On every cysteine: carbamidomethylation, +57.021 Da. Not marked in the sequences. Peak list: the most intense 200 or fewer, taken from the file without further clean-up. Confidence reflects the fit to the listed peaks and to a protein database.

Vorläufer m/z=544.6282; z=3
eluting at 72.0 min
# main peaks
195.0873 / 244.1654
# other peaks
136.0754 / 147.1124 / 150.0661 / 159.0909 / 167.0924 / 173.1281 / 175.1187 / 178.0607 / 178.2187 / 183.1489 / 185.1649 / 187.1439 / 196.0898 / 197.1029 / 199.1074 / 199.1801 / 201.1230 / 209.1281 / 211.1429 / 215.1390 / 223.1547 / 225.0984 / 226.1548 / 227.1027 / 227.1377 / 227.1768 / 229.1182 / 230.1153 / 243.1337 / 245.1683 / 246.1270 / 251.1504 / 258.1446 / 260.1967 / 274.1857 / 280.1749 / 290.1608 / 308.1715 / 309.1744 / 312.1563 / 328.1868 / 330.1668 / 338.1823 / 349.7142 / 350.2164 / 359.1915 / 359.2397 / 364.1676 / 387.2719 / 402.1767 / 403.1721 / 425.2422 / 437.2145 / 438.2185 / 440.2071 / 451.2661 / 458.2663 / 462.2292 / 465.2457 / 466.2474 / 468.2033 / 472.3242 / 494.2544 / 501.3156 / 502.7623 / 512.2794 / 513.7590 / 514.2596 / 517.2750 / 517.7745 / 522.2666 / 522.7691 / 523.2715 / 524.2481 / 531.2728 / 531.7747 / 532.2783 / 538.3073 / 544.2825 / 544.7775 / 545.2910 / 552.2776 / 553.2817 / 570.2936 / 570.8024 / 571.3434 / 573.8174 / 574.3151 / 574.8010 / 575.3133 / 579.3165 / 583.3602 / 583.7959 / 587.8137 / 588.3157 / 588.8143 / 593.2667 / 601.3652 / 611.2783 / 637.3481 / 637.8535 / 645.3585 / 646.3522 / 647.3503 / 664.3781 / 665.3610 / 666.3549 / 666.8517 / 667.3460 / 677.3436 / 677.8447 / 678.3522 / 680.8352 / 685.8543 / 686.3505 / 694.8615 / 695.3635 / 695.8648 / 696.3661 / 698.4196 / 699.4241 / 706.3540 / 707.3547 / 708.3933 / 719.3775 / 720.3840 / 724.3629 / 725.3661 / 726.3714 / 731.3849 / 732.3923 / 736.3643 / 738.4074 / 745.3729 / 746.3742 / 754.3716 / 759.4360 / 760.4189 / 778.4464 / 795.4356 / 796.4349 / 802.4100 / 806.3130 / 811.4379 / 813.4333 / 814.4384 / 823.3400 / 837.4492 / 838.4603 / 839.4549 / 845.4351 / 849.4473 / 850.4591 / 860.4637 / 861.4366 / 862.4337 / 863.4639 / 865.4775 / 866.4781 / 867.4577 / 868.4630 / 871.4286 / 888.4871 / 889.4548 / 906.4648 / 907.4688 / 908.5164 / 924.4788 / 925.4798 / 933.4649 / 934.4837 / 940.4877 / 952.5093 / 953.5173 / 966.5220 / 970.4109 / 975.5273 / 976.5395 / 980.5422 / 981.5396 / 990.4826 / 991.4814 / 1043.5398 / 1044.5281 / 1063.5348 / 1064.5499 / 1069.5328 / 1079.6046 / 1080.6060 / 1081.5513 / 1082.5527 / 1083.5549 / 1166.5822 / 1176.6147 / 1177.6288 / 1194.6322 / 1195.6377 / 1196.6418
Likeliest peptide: GHLESSLLSHLVDPK
Conf.: 99%
Mods: none
Monoisotopic mass: 1630.8679 Da
Explained intensity: 55%
Bond coverage: 13 of 14
Neutral mass: 1630.863 Da
Annotation:
y2: 244.17
b2: 195.09
b3: 308.17
b13^2: 694.86
y2-H2O: 226.15
y1: 147.11
b13^2 iso1: 695.36
b10^2: 531.27
y2 iso1: 245.17
a2: 167.09
int(HLVD): 465.25
b9: 924.48
b10-H2O^2: 522.27
b4: 437.21
b10^2 iso1: 531.77
int(SL): 201.12
b7: 724.36
b11^2: 587.81
b8: 837.45
b9-H2O: 906.46
b7-H2O: 706.35
b13^2 iso2: 695.86
b11^2 iso1: 588.32
y7: 795.44
b9 iso1: 925.48
int(LE): 243.13
int(LE-CO): 215.14
b2 iso1: 196.09
int(LSH): 338.18
int(HL): 251.15
b10-H2O^2 iso1: 522.77
b6: 611.28
b6-H2O: 593.27
int(SH): 225.10
int(LL-CO): 199.18
int(LES): 330.17
b3-H2O: 290.16
b5: 524.25
b12^2: 637.35
int(VDP): 312.16
b3 iso1: 309.17
y8: 908.52
y7 iso1: 796.43
b9-H2O iso1: 907.47
b7 iso1: 725.37
int(HLVD) iso1: 466.25
b13-H2O^2: 685.85
b7-H2O iso1: 707.35
b11^2 iso2: 588.81
b10^2 iso2: 532.28
b12^2 iso1: 637.85
b13-H2O^2 iso1: 686.35
y3: 359.19
int(LL): 227.18
a7: 696.37
y2-NH3: 227.14
int(HLV): 350.22
int(SL-CO): 173.13
b4 iso1: 438.22
int(SH-CO): 197.10
y5: 571.34
int(LVD): 328.19
a3: 280.17
b10-H2O^2 iso2: 523.27
int(HL-CO): 223.15
int(LVDP): 425.24
int(LLSH): 451.27
b7 iso2: 726.37
Likely also present: CLGHPEEFYNLVR (3+), giving y1 175.12, y2 274.19, y3 387.27, b4 468.20, y4 501.32, y5 664.38, b7 823.34, y7 940.49, b8 970.41, y8 1069.53, y9 1166.58

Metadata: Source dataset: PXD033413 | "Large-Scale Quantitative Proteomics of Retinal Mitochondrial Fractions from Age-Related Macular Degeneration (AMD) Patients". The sample analysed here came from Homo sapiens. The digesting enzyme was trypsin. For these measurements the instrument was Orbitrap Fusion Lumos.